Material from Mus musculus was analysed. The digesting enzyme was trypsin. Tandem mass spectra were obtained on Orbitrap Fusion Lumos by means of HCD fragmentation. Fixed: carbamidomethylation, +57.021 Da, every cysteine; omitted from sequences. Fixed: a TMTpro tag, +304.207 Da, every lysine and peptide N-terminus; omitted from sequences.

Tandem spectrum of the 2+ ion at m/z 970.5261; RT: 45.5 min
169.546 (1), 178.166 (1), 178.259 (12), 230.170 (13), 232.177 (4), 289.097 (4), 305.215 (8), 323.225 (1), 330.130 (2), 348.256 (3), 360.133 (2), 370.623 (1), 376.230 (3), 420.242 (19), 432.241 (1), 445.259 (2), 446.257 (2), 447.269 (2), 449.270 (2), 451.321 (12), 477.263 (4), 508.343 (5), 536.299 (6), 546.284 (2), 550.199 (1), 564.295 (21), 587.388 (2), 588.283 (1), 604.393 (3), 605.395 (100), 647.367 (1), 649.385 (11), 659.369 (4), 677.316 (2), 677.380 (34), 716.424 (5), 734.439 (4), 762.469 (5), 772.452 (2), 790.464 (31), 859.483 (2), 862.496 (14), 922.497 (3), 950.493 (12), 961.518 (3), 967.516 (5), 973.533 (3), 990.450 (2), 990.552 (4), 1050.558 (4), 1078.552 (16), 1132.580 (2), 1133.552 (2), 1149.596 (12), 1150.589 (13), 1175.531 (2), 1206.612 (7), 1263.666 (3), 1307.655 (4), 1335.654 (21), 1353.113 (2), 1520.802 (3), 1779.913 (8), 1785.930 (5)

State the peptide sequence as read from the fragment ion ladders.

With m/z 970.5261 and charge 2+, the precursor has a neutral mass of 1939.038 Da.

y ladder (C-terminus first), start = water + proton (19.018):
y1 451.321: +432.303 = K(+304.21)
y2 508.343: +57.022 = G
y3 605.395: +97.052 = P
y4 734.439: +129.044 = E
y? 862.496: +128.057 = a gap consistent with Q, or A + G
y? 990.552: +128.056 = Q
y? 1150.589: +160.037 = C(+57.02)
y? 1263.666: +113.077 = L/I
y? 1520.802: +257.136 = a gap consistent with A + W, or R + T
Mass difference, last y ion to MH+: 419.24 = D with the terminal +304.21

b ladder (N-terminus first), start = proton (1.007):
b1 420.242: +419.235 = D with the terminal +304.21
b2 477.263: +57.021 = G
b3 564.295: +87.032 = S
b4 677.380: +113.085 = L/I
b5 790.464: +113.084 = L/I
b6 950.493: +160.029 = C(+57.02)
b7 1078.552: +128.059 = Q
b8 1149.596: +71.044 = A
b9 1206.612: +57.016 = G
b10 1335.654: +129.042 = E
Subtracting water and the last b ion from MH+: 586.38 = an unresolved gap

Peptide: DGSLICQAGEPGK | calculated mass: 1939.033 Da. These steps cannot tell L from I.

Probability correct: 99%
Assigned peaks: 289.097 [int(CQ)]; 305.215 [cleaved tag]; 360.133 [int(CQA)]; 420.242 [b(1)]; 449.270 [a(2)]; 451.321 [y(1)]; 477.263 [b(2)]; 508.343 [y(2)]; 536.299 [a(3)]; 546.284 [b(3)-H2O]; 564.295 [b(3)]; 587.388 [y(3)-H2O]; 605.395 [y(3)]; 649.385 [a(4)]; 659.369 [b(4)-H2O]; 677.380 [b(4)]; 716.424 [y(4)-H2O]; 734.439 [y(4)]; 762.469 [a(5)]; 772.452 [b(5)-H2O]; 790.464 [b(5)]; 862.496 [y(6)]; 922.497 [a(6)]; 950.493 [b(6)]; 961.518 [precursor-H2O^2]; 973.533 [y(7)-NH3]; 990.552 [y(7)]; 1050.558 [a(7)]; 1078.552 [b(7)]; 1133.552 [y(8)-NH3]; 1149.596 [b(8)]; 1150.589 [y(8)]; 1206.612 [b(9)]; 1263.666 [y(9)]; 1307.655 [a(10)]; 1335.654 [b(10)]; 1520.802 [y(12)]